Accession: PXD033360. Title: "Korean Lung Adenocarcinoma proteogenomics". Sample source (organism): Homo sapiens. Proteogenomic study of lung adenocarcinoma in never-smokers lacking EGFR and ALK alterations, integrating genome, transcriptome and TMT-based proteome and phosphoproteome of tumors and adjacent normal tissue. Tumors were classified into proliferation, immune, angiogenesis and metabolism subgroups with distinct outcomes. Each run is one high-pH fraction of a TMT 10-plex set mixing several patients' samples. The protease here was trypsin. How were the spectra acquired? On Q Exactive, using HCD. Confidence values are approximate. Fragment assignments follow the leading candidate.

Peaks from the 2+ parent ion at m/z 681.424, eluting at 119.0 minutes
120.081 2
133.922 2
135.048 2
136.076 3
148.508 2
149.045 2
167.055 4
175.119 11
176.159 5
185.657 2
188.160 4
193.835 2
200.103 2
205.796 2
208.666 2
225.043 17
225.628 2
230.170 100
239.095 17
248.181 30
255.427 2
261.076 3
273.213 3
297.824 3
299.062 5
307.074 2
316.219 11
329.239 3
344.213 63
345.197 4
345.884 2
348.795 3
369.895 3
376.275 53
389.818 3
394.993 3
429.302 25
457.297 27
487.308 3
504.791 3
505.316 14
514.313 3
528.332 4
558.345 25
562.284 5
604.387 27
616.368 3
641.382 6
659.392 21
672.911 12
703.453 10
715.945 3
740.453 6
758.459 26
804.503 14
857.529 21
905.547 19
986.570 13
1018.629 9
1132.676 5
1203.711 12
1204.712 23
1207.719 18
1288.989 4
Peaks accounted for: y_1 at 376.275; y_2 at 505.316; y_3 at 604.387; y_4 at 703.453; y_5 at 804.503; y_6 at 905.547; y_7 at 1018.629; b_1 at 344.213; b_2 at 457.297; b_3 at 558.345; b_4 at 659.392; b_5 at 758.459; b_6 at 857.529; b_7 at 986.570; y_2-H2O at 487.308; b_4-H2O at 641.382; b_5-H2O at 740.453; a_1 at 316.219; a_2 at 429.302; parent-NH3^2 at 672.911; whole tag at 230.170
Interpretation: [+229.1629]-NITTVVEK[+229.1629] [secure]
Modifications: a TMT 6/10/11-plex tag on the N-terminus and a TMT 6/10/11-plex tag on K8
Monoisotopic mass: 1360.8332 Da
Intensity explained: 68%
Cleavages seen: 7 of 7
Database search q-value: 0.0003
Source protein: Exocyst complex component 6 (EXOC6, Q8TAG9)
Location: 124-131
Species: Homo sapiens
Precursor neutral mass: 1360.833 Da
Order not shown by the fragments: none